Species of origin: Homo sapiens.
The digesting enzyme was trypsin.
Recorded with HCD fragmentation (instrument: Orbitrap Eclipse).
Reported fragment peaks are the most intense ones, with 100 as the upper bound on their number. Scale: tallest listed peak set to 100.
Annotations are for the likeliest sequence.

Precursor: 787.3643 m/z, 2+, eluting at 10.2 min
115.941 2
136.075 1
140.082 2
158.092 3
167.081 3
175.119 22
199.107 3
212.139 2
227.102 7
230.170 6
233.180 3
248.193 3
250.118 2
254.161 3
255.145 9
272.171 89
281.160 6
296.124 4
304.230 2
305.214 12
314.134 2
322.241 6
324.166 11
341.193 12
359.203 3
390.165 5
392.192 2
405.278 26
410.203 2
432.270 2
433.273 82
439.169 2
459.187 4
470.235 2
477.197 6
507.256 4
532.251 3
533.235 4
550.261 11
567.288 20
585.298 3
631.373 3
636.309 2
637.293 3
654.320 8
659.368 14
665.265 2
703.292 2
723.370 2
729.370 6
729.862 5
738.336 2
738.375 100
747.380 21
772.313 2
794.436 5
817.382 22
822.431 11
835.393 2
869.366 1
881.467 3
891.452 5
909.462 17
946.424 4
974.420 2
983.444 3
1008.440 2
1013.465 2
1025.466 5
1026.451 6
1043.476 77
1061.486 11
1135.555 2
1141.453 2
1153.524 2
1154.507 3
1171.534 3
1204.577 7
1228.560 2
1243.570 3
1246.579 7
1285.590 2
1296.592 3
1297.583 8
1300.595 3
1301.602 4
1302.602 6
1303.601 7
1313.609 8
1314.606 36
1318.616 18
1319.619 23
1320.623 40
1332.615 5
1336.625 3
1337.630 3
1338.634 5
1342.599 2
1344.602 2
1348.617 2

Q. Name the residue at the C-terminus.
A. Arginine (R).

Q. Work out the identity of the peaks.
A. 175.119 y1, 272.171 y2, 439.169 y3, 665.265 y5, 1141.453 y9, 433.273 b1, 659.368 b3, 822.431 b4, 909.462 b5, 1135.555 b7, 158.092 y1-NH3, 254.161 y2-H2O, 255.145 y2-NH3, 341.193 y3-H3PO4, 470.235 y4-H3PO4, 567.288 y5-H3PO4, 654.320 y6-H3PO4, 817.382 y7-H3PO4, 946.424 y8-H3PO4, 1043.476 y9-H3PO4, 891.452 b5-H2O, 1204.577 b8-H3PO4, 405.278 a1, 631.373 a3, 794.436 a4, 881.467 a5, 738.375 p-H3PO4²⁺, 199.107 internal-PE-CO, 227.102 internal-PE, 296.124 internal-SPE-H2O, 314.134 internal-SPE, 390.165 internal-PEY, 477.197 internal-PEYS, 703.292 internal-PEYSPE, 136.075 imm Y, 305.214 tag ion

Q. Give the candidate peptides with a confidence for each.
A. (tmtpro)-QPEYSPES(ph)PR
Match confidence: 99%
Alternatives: none

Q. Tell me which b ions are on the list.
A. b1, b3, b4, b5 and b7.

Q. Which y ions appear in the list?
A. y1, y2, y3, y5 and y9.

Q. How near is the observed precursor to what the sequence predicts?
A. The error is -0.3 ppm relative to the theoretical m/z of 787.3646.

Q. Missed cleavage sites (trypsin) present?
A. Zero missed sites.